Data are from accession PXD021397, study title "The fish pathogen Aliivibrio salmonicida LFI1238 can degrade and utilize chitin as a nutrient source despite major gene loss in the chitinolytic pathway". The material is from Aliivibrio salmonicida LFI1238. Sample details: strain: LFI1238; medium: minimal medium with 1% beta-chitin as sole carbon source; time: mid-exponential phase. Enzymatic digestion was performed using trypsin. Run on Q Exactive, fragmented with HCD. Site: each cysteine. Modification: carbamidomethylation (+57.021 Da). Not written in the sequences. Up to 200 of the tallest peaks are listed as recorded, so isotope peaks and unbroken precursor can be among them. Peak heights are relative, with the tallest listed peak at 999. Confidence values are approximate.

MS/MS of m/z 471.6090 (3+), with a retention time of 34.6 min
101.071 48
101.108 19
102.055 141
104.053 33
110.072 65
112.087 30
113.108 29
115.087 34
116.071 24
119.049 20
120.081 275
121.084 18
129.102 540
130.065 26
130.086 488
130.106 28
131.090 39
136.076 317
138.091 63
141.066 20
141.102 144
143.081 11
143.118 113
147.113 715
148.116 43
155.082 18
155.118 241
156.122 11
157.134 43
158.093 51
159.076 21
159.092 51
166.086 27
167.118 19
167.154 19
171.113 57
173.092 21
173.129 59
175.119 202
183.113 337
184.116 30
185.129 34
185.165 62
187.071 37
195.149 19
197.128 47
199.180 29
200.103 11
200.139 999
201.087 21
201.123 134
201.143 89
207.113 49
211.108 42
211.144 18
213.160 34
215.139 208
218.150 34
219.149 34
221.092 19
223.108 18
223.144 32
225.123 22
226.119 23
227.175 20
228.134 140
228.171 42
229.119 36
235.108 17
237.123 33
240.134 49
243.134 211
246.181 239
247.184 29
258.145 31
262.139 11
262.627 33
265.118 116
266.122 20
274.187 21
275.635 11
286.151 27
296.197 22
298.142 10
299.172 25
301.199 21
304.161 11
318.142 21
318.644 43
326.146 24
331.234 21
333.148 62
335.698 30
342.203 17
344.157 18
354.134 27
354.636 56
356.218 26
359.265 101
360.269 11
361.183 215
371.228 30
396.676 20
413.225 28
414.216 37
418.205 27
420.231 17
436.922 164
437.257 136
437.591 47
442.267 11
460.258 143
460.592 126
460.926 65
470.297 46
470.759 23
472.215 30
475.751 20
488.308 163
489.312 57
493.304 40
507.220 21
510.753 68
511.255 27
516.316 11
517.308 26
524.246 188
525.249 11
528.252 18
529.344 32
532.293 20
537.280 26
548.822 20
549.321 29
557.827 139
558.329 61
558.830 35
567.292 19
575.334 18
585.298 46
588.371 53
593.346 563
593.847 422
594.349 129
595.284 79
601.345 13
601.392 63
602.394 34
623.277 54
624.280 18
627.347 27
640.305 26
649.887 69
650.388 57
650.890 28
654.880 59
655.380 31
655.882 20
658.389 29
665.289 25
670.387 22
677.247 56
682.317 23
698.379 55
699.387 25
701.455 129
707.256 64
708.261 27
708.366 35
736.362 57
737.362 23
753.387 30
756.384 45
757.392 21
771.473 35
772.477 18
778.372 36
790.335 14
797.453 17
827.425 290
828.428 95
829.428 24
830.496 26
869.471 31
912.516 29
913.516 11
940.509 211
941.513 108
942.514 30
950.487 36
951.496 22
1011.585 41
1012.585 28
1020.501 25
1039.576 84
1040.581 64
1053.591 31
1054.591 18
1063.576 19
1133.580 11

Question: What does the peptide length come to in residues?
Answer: Residues: 12.

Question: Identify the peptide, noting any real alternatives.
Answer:
- NLAERDLIELVK [confident]

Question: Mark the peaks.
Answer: 101.108 is K immonium, 102.055 is E immonium, 112.087 is R-NH3 immonium, 129.102 is y1-H2O, 130.086 is y1-NH3, 130.106 is y1-H2O isotope, 131.090 is y1-NH3 isotope, 147.113 is y1, 148.116 is y1 isotope, 200.139 is a2, 201.143 is a2 isotope, 211.108 is b2-NH3, 228.134 is b2, 228.171 is y2-H2O, 246.181 is y2, 247.184 is y2 isotope, 299.172 is b3, 301.199 is y5++, 342.203 is int DLI, 356.218 is int LIE, 359.265 is y3, 360.269 is y3 isotope, 470.297 is y4-H2O, 472.215 is int AERD, 488.308 is y4, 489.312 is y4 isotope, 493.304 is y8++, 548.822 is y9-H2O++, 557.827 is y9++, 558.329 is y9++ isotope, 558.830 is y9++ 2nd isotope, 567.292 is b5-NH3, 593.346 is y10++, 593.847 is y10++ isotope, 594.349 is y10++ 2nd isotope, 601.392 is y5, 602.394 is y5 isotope, 649.887 is y11++, 650.388 is y11++ isotope, 650.890 is y11++ 2nd isotope, 682.317 is b6-NH3

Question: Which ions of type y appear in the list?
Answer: y1, y2, y3, y4, y5, y8, y9, y10 and y11.

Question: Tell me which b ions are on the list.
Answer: b2 and b3.